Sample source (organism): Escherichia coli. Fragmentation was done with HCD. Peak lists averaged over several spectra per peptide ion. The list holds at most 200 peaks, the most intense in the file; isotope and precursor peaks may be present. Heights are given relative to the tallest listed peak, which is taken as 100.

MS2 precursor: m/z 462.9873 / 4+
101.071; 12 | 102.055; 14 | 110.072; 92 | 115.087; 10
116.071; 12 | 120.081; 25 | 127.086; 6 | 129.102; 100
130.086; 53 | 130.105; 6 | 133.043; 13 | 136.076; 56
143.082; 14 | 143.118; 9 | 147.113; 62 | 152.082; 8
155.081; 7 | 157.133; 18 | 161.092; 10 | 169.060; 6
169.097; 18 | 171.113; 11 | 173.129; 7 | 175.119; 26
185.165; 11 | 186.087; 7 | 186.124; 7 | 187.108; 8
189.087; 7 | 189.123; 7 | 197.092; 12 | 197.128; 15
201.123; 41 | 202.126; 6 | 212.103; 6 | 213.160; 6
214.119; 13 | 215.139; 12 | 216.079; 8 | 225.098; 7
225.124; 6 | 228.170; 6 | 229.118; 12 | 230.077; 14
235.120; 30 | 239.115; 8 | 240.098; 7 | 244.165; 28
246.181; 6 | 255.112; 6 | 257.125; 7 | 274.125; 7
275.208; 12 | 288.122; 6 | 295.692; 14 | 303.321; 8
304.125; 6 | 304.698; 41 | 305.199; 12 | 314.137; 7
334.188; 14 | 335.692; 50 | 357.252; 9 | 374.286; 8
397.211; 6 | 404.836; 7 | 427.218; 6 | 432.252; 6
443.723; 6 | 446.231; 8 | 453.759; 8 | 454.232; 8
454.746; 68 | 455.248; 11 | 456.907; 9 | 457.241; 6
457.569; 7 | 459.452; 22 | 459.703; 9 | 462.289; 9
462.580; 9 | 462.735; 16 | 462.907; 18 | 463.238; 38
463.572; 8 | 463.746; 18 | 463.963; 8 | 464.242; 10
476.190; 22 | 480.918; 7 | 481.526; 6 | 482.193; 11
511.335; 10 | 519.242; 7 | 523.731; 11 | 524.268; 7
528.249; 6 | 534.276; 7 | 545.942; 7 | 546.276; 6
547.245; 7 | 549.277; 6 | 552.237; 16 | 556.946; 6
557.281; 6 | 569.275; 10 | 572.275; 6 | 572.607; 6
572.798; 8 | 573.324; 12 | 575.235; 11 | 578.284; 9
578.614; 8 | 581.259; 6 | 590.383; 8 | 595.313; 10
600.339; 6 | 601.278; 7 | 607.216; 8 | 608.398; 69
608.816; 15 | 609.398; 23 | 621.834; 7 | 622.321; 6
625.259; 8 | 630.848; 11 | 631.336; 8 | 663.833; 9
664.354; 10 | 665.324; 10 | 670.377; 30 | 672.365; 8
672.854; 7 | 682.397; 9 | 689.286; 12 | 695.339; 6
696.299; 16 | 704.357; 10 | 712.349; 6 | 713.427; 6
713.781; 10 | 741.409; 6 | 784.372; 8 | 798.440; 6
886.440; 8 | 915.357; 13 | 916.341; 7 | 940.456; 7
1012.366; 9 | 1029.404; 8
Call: VNDIM(+15.99)HTGDEIPHVKK
Reliability: 99%
PTMs: oxidation on M5
Protein: Arabinose 5-phosphate isomerase KdsD (kdsD, P45395)
Taxon: Escherichia coli
Order taken from the database: V1-N2, D3-I4, M5-I11, H13-V14
Annotation: {"147.113": "y1 +K", "275.208": "y2 +K", "511.335": "y4 +HV", "304.698": "y5²⁺ +P", "704.357": "y12²⁺", "545.942": "y14³⁺ +DI", "214.119": "b2 +VN", "129.102": "y1-H2O", "130.086": "y1-NH3", "357.252": "y3-NH3", "621.834": "y11-H2O²⁺", "622.321": "y11-NH3²⁺", "672.365": "y12-CH4SO²⁺", "197.092": "b2-NH3", "186.124": "a2", "334.188": "PHV internal", "462.289": "PHVK internal", "102.055": "imm. E", "110.072": "imm. H", "130.105": "y1-H2O 13C", "305.199": "y5²⁺ 13C", "546.276": "y14³⁺ 13C"}